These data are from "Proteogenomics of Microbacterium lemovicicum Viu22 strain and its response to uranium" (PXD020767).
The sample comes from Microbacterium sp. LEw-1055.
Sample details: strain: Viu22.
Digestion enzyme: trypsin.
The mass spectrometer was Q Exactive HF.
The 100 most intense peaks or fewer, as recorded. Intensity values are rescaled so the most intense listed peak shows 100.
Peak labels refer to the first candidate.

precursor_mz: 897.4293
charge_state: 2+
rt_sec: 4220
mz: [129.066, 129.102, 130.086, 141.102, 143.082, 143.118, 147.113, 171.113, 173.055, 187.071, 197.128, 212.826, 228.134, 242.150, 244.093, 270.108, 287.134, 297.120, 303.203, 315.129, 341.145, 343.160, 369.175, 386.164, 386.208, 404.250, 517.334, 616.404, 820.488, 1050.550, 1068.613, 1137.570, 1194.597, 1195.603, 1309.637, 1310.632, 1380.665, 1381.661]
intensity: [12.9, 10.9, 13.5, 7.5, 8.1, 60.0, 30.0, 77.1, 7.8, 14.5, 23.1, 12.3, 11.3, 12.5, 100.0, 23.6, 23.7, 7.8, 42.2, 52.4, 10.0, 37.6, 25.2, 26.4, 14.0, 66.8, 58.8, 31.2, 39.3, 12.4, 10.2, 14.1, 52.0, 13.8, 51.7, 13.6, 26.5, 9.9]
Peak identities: 147.113 y1 +K, 303.203 y3 +GV, 404.250 y4 +T, 517.334 y5 +L, 616.404 y6 +V, 820.488 y8 +GF, 1050.550 y10 +DD, 1137.570 y11 +S, 1194.597 y12 +G, 1309.637 y13 +D, 1380.665 y14 +A, 171.113 b2 +VA, 228.134 b3 +G, 343.160 b4 +D, 129.102 y1-H2O, 130.086 y1-NH3, 143.118 a2, 129.066 AG internal, 143.082 AA internal, 173.055 GD internal, 187.071 DA internal, 244.093 AGD internal, 315.129 AGDA internal, 1195.603 y12 13C, 1310.632 y13 13C, 1381.661 y14 13C
Match: VAGDAADGSDDGFVLTGVK
How sure: 99%
Modified residues: none; Formula: C76H120N20O30; Bonds covered: 14 of 18; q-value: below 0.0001; Neutral mass: 1792.844 Da; Order not fixed by the main ion series: V1-A2, G12-F13, G17-V18